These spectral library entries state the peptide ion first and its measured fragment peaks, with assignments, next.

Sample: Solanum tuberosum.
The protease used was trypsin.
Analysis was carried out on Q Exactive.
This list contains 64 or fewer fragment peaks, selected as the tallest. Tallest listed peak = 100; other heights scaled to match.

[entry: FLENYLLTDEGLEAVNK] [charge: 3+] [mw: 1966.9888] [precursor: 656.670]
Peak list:
• (199.180 2.1) [internal-LL-CO]
• (217.081 5.2) [internal-TD]
• (226.118 2.6)
• (227.175 2.1) [internal-LL]
• (233.164 7.5) [a2]
• (244.128 2.3) [y2-NH3]
• (245.076 3.2) [internal-DE]
• (261.156 18.6) [b2]
• (278.113 2.5) [internal-NY]
• (282.144 2.0) [internal-EGL-H2O]
• (300.154 4.0) [internal-EGL]
• (302.097 3.3) [internal-DEG]
• (314.170 1.9) [internal-LEA]
• (346.124 3.1) [internal-TDE]
• (357.176 3.6) [internal-LEN]
• (360.223 9.1) [y3]
• (371.191 6.0) [internal-GLEA]
• (389.144 4.7) [internal-ENY-H2O]
• (390.201 4.0) [b3]
• (391.197 8.1) [internal-NYL]
• (407.155 8.6) [internal-ENY]
• (411.187 2.3)
• (431.261 23.7) [y4]
• (442.266 2.1)
• (457.205 2.4)
• (459.214 2.6)
• (470.265 3.4)
• (475.220 6.0)
• (482.223 3.2)
• (492.238 3.1)
• (498.218 3.1)
• (500.232 2.8)
• (504.240 9.4) [b4]
• (509.197 2.0)
• (516.229 4.0)
• (520.240 10.2) [internal-LENY]
• (538.266 5.0) [y10(2+)]
• (542.293 9.3) [y5-H2O]
• (554.222 2.2)
• (560.303 44.5) [y5]
• (572.301 3.7)
• (588.302 6.8)
• (616.297 7.3)
• (622.285 17.0)
• (633.325 7.6)
• (639.312 16.4) [a5]
• (650.280 18.9) [b5-NH3]
• (667.307 50.0) [b5]
• (673.387 18.2) [y6]
• (716.311 8.3)
• (730.407 100.0) [y7]
• (735.370 22.2)
• (752.398 12.1) [a6]
• (763.365 28.8) [b6-NH3]
• (780.392 39.2) [b6]
• (841.440 21.9) [y8-H2O]
• (859.450 56.6) [y8]
• (876.450 13.0) [b7-NH3]
• (893.472 15.0) [b7]
• (974.476 84.4) [y9]
• (1075.525 93.8) [y10]
• (1086.534 21.3)
• (1170.598 29.7) [y11-H2O]
• (1188.610 34.1) [y11]
Reliability: high, 99%